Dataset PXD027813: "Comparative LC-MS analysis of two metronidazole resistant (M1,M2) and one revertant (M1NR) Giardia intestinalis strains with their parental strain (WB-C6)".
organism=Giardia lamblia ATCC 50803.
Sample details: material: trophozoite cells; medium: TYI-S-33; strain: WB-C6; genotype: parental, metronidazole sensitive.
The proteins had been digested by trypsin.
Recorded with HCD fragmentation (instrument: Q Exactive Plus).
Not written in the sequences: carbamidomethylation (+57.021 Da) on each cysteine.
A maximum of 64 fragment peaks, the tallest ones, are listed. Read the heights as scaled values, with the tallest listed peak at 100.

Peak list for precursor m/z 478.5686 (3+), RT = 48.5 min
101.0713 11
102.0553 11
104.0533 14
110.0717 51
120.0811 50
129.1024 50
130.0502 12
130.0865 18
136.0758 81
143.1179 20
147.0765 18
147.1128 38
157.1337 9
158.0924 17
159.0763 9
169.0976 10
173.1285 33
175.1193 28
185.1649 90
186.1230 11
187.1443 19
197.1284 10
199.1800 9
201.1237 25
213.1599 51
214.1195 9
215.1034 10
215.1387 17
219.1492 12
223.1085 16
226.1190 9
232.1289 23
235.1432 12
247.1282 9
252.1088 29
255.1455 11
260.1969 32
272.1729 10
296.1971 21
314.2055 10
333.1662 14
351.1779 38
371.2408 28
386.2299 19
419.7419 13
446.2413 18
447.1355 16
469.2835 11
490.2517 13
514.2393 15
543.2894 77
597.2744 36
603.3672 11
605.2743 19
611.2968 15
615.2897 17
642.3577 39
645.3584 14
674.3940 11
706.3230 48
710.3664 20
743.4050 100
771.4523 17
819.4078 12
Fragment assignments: y1+ = 147.1128, y2+ = 260.1969, y4+ = 490.2517, y5+ = 605.2743, y6+ = 706.3230, y7+ = 819.4078, b2+ = 252.1088, b3+ = 351.1779, b4+ = 514.2393, b5+ = 615.2897, y1-H2O+ = 129.1024, y1-NH3+ = 130.0865, b3-H2O+ = 333.1662, b5-H2O+ = 597.2744, b6-H2O+ = 710.3664, int TDDD = 447.1355, Imm-H = 110.0717, Imm-Y = 136.0758
Possible sequences:
1) HNVYTLTDDDLK | 99%
Modified residues: none
Calculated monoisotopic mass: 1432.6834 Da
Mass error: +0.4 ppm
Intensity explained: 35%
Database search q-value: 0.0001
Observed mass: 1432.684 Da
Another precursor seems to contribute: VLTVGDVPR/2 at m/z 478.28, with y1+ = 175.1193, b2+ = 213.1599, y2+ = 272.1729, b3+ = 314.2055, y3+ = 371.2408, y5+ = 543.2894, y6+ = 642.3577, y7+ = 743.4050